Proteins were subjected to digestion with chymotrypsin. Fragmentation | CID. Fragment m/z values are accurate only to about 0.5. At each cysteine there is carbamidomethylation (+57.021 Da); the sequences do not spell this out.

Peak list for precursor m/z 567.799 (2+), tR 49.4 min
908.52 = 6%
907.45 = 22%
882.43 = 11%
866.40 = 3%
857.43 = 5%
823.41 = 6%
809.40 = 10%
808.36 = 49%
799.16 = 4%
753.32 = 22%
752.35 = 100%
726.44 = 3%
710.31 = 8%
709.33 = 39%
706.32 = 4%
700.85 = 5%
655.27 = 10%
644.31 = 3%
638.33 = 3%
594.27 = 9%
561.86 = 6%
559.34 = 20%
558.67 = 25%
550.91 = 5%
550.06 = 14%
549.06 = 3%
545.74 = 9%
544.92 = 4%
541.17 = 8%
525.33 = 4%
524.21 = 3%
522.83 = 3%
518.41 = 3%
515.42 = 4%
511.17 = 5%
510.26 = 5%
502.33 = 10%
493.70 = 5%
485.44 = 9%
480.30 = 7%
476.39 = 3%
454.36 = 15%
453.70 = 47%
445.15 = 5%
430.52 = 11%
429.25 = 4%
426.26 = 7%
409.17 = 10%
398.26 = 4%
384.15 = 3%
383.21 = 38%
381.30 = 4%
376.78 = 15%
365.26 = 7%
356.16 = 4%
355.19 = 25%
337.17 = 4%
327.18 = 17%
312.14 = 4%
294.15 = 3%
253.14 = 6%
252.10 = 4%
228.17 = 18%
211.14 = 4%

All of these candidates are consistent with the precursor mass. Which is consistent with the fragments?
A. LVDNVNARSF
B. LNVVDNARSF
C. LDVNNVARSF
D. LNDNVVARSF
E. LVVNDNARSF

B, LNVVDNARSF. Ion types: b and y; matched: 10 for A, 18 for B, 9 for C, 11 for D and 15 for E.

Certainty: 99%
Fragment annotation:
- b2-NH3, 211.14
- b2, 228.17
- y2, 253.14
- b3, 327.18
- y6^2, 355.19
- a4, 398.26
- y3 or b4-NH3, 409.17
- b4, 426.26
- y8^2, 454.36
- y4, 480.30
- b9^2, 485.44
- y9-H2O^2, 502.33
- b5-NH3, 524.21
- b5, 541.17
- prec-H2O^2, 558.67
- y5, 594.27
- b6-NH3, 638.33
- b6, 655.27
- y6, 709.33
- y6 isotope, 710.31
- b7, 726.44
- y7, 808.36
- y7 isotope, 809.40
- b8, 882.43
- y8, 907.45
- y8 isotope, 908.52